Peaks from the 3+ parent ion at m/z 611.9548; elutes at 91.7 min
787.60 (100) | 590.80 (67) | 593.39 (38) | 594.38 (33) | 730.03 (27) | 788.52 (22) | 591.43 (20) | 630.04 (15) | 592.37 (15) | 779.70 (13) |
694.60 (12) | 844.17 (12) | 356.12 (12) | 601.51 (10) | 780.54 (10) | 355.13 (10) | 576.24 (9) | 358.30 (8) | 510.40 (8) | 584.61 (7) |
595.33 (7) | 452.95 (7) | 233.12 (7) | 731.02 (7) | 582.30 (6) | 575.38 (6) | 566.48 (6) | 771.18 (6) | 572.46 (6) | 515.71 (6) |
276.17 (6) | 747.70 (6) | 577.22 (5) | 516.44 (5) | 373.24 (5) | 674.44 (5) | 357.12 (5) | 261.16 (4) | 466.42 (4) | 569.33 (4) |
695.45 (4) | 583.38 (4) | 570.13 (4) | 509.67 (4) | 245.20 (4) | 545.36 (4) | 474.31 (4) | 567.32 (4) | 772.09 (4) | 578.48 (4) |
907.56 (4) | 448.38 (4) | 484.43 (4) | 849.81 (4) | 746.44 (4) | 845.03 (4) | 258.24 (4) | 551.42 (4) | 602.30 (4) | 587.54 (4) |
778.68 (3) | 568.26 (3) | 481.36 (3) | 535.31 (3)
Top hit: M(ox)LDAEDIVN(deam)TARPDEK [0.90]
Calculated mass: 1832.8462 Da | Matched intensity: 33% | Backbone bonds with an ion: 8 of 15 | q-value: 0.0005 | Residues whose order the peaks leave open: I7-V8, N9-D14, E15-K16
Interpreted peaks: a2 at 233.12 | b2 at 261.16 | y2 at 276.17 | y8++ at 466.42 | y10++ at 572.46 | b5 at 576.24 | y11++ at 630.04 | y12++ at 694.60 | y13++ at 730.03 | b14++ at 779.70 | y14++ at 787.60 | y15++ at 844.17

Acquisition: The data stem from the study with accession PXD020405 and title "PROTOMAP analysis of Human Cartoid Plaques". Source species: Homo sapiens. Sample conditions: material: carotid atherosclerotic plaque tissue; clinical group: carotid atherosclerosis; method: SDS-PAGE in-gel tryptic digest, label-free LC-MS/MS; fraction: gel band 5. Enzyme: trypsin. The peptide ions were fragmented by CID. MS2 resolution: low (0.5 m/z tolerance).